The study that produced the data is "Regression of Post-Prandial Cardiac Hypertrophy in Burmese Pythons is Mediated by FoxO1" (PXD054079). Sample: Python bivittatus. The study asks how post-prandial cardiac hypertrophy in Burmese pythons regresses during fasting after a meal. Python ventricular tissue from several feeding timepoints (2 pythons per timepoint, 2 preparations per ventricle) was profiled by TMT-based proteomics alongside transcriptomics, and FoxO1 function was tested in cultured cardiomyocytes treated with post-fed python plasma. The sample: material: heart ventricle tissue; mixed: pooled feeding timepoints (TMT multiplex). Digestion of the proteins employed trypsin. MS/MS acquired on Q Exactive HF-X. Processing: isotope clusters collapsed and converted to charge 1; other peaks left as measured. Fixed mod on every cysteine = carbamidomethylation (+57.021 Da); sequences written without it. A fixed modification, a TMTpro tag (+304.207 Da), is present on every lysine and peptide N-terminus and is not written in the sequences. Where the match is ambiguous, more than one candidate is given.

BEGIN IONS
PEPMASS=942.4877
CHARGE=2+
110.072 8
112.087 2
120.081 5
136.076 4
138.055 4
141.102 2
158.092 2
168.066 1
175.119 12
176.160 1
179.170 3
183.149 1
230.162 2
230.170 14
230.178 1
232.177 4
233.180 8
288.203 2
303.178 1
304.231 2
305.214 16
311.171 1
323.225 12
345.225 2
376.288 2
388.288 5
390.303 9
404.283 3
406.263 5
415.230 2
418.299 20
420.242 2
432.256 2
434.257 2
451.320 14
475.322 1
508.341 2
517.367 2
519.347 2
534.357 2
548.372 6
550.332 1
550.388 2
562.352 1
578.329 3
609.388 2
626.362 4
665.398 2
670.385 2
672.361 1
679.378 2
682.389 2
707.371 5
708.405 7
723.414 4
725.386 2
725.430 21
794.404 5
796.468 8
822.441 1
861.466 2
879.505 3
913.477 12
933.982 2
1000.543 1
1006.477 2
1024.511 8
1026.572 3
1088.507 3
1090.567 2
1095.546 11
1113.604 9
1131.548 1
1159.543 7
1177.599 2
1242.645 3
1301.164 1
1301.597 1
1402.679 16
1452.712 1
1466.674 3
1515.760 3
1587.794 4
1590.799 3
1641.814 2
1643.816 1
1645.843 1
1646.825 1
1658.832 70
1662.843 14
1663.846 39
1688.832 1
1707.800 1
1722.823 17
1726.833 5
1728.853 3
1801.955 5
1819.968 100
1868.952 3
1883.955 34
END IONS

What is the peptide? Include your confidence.
LCESFM(+15.99)APPVSGLR
Est. probability: 0.99

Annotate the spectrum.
{"R-NH3 immonium": 112.09, "F immonium": 120.08, "y1-NH3": 158.09, "y1": 175.12, "y2": 288.20, "tag ion": 305.21, "y3": 345.23, "a1": 390.30, "y4-NH3": 415.23, "b1": 418.30, "y4": 432.26, "a2": 550.33, "b2": 578.33, "a3": 679.38, "b3": 707.37, "y7-NH3": 708.41, "y7": 725.43, "b4": 794.40, "y8": 796.47, "y9-CH4SO": 879.51, "prec-NH3²⁺": 933.98, "b6-CH4SO": 1024.51, "y10-CH4SO": 1026.57, "b6": 1088.51, "y10": 1090.57, "b7-CH4SO": 1095.55, "y11-CH4SO": 1113.60, "a7": 1131.55, "b7": 1159.54, "y11": 1177.60, "y12-CH4SO": 1242.65, "y13-CH4SO": 1402.68, "b10": 1452.71, "y13": 1466.67}

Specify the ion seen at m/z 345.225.
m/z 345.225 is y3: the last 3 residues (GLR), charge 1+.